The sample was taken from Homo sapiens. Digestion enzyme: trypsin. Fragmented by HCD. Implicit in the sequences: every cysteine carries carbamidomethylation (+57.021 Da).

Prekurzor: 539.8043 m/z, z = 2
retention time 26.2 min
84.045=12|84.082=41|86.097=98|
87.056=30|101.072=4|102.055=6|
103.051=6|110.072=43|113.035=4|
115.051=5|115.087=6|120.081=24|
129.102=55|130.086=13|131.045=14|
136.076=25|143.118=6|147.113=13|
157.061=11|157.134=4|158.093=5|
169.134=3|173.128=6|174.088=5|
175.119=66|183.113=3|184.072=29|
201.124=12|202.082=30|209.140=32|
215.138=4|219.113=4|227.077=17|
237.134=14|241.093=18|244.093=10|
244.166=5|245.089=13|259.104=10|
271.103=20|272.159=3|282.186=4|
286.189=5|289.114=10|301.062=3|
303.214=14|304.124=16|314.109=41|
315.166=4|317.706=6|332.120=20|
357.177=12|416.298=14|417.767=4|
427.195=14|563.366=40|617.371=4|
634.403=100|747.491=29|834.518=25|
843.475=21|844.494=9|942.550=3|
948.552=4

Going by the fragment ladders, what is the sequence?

The 2+ precursor ion, m/z 539.8043, has neutral mass 1077.594 Da.

y ladder from the C-terminus, baseline water + proton = 19.018:
y1 175.119: +156.101 = R
y2 303.214: +128.095 = K
y3 416.298: +113.084 = L/I
y4 563.366: +147.068 = F
y5 634.403: +71.037 = A
y6 747.491: +113.088 = L/I
y7 834.518: +87.027 = S
The whole peptide (MH+) lies 244.08 above the last y ion, matching perhaps D + E, or M(+15.99) + P (order unknown)

Beginning at a proton (1.007), read the b ions from the N-terminus:
b1 131.045: +130.038 = S with the terminal +43.01
b2 245.089: +114.044 = N
b3 332.120: +87.031 = S

Match = (carb)-SNSLAFIKR, mass (calc.) = 1077.593 Da. Note that the steps do not separate L from I.

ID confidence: confident, 99%
Peaks accounted for:
ion	m/z
y5	634.40
immonium L/I	86.10
y1	175.12
b3-H2O	314.11
immonium K-NH3	84.08
y4	563.37
immonium N	87.06
internal-NS	202.08
internal-NS-H2O	184.07
y6	747.49
y7	834.52
immonium F	120.08
b3	332.12
b2-H2O	227.08
a3	304.12
b1	131.05
y3	416.30
y2	303.21
b4-H2O	427.20
b2	245.09
internal-SL	201.12
internal-SL-CO	173.13
a1	103.05
y5++	317.71
y1-NH3	158.09
internal-NS-CO	174.09
y2-NH3	286.19
y4++	282.19
y7++	417.77
internal-AF	219.11
internal-NSL	315.17
y5-NH3	617.37
internal-SLA	272.16
internal-SL-H2O	183.11